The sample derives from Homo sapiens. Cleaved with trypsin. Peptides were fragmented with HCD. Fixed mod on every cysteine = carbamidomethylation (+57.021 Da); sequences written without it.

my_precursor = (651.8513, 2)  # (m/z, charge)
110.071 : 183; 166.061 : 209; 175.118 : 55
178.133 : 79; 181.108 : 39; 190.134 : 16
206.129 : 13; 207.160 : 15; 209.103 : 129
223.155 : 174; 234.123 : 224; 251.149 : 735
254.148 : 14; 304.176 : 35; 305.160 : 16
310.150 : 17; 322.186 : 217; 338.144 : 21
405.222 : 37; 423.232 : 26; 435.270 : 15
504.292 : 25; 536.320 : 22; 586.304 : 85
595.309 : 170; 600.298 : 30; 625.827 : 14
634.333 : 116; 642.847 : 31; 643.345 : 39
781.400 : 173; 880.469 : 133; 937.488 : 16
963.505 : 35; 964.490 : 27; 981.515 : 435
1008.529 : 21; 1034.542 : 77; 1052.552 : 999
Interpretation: LHATVMNTLFR (confidence 99%)
Mass error: -2.6 ppm; Explained intensity: 83%; Species: Homo sapiens; Measured neutral mass: 1301.688 Da; Order taken from the database: M6-N7
Fragment matches: 175.118 [y1 +R] | 435.270 [y3 +LF] | 536.320 [y4 +T] | 781.400 [y6 +MN] | 880.469 [y7 +V] | 1052.552 [y9 +AT] | 595.309 [y10^2+ +H] | 251.149 [b2 +LH] | 322.186 [b3 +A] | 423.232 [b4 +T] | 981.515 [b9] | 305.160 [y2-NH3] | 1034.542 [y9-H2O] | 586.304 [y10-H2O^2+] | 304.176 [b3-H2O] | 405.222 [b4-H2O] | 504.292 [b5-H2O] | 963.505 [b9-H2O] | 964.490 [b9-NH3] | 223.155 [a2] | 642.847 [prec-H2O^2+] | 181.108 [internal HA-CO] | 209.103 [internal HA] | 310.150 [internal HAT] | 110.071 [imm(H)] | 643.345 [prec-H2O^2+ iso1]